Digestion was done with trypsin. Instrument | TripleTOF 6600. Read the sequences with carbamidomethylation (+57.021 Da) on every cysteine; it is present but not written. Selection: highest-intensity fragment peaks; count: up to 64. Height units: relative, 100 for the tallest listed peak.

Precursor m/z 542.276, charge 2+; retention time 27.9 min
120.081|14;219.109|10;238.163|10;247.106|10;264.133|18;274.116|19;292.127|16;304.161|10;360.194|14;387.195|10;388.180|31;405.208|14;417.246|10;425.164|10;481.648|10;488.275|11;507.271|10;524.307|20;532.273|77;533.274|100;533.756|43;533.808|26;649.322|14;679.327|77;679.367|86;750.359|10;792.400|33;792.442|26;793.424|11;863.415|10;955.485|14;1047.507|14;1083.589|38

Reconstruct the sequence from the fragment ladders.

Taking the precursor at m/z 542.276 with its charge of 2+, we get a neutral mass of 1082.537 Da.

y-ion series, C-terminus onward, starting at 19.018 (water plus a proton):
y2 304.161: +285.143 = possibly E + R, or V + W (order not shown)
y3 417.246: +113.085 = L/I
y4 532.273: +115.027 = D
y(n) 955.485: +423.212 = an unresolved gap
Mass difference, last y ion to MH+: 128.06 = Q

b-ion series, N-terminus onward, starting at 1.007 (a proton):
b2 292.127: +291.120 = possibly Q + Y (order not shown)
b3 405.208: +113.081 = L/I

Between the cleavages of b 292.127 and y 955.485, by the precursor mass: 163.06 = Y
Between the cleavages of b 405.208 and y 532.273, by the precursor mass: 147.07 = F

Partial sequence: QYLFDL[gap 285.143]. Leu and Ile weigh the same, so both are written L.

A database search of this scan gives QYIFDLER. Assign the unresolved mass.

ER accounts for the 285.143 gap (calc. 285.144).
Total: 1082.540 Da calculated, 1082.537 Da from the precursor.

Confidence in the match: high, 99%
Assignments: y2 = 304.16 | y3 = 417.25 | y4 = 532.27 | y7 = 955.49 | b2 = 292.13 | b3 = 405.21 | b2-H2O = 274.12 | b3-H2O = 387.20 | b3-NH3 = 388.18 | a2 = 264.13 | precursor-H2O^2 = 533.27 | precursor-NH3^2 = 533.76 | imm. F = 120.08